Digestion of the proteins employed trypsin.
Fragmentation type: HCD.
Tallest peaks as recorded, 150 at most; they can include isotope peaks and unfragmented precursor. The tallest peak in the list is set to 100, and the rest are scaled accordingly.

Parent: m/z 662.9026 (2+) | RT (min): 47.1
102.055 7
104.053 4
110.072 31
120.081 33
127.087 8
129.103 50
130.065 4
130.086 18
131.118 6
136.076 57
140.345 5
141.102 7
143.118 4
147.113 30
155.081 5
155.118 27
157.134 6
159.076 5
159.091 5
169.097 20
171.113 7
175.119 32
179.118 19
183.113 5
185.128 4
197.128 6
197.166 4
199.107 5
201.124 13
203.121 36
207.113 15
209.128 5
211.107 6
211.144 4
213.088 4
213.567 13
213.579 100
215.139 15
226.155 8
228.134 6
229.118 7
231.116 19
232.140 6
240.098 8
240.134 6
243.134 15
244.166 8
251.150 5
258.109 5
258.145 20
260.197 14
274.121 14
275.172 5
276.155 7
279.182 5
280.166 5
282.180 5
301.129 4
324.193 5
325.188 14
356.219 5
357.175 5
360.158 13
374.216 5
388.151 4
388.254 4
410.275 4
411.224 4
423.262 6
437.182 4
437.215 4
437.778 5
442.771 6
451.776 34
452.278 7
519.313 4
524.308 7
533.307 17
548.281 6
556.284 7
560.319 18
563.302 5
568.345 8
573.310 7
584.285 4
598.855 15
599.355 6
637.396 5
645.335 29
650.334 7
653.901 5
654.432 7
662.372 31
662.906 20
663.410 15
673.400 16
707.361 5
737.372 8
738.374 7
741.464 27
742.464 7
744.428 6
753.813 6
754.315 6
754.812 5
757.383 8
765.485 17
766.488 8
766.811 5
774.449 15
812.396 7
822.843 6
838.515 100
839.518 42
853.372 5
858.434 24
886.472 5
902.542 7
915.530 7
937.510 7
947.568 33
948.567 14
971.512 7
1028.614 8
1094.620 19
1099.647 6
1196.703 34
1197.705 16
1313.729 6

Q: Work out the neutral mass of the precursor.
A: 1323.791 Da, found by subtracting 1.00728 from the m/z and multiplying the difference by 2.

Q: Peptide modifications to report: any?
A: No, nothing to report.

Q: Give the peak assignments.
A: 102.055 imm(E); 110.072 imm(H); 129.103 y1-H2O; 130.086 y1-NH3; 136.076 imm(Y); 147.113 y1; 209.128 b2-NH3; 226.155 b2; 260.197 y2; 279.182 b3-H2O; 280.166 b3-NH3; 282.180 internal PAL; 356.219 internal LEL; 410.275 b4; 411.224 internal PALE; 423.262 y3; 442.771 b8-H2O(2+); 451.776 b8(2+); 452.278 b8(2+) 13C; 524.308 b9-H2O(2+); 533.307 b9(2+); 560.319 y4; 598.855 y10(2+); 599.355 y10(2+) 13C; 637.396 internal PALELL; 653.901 precursor-H2O(2+); 662.906 precursor(2+); 663.410 precursor(2+) 13C; 673.400 y5; 765.485 b7; 766.488 b7 13C; 902.542 b8; 915.530 y7; 1028.614 y8; 1099.647 y9; 1196.703 y10; 1197.705 y10 13C

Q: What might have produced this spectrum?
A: KPALELLHYLK (secure, 99%)
Probable second peptide in the scan: HDIAFVEFDNEVQAGAAR, 3+, precursor 663.65. Ions: 175.119 y1; 374.216 y4; 437.215 b4; 573.310 y6; 584.285 b5; 812.396 b7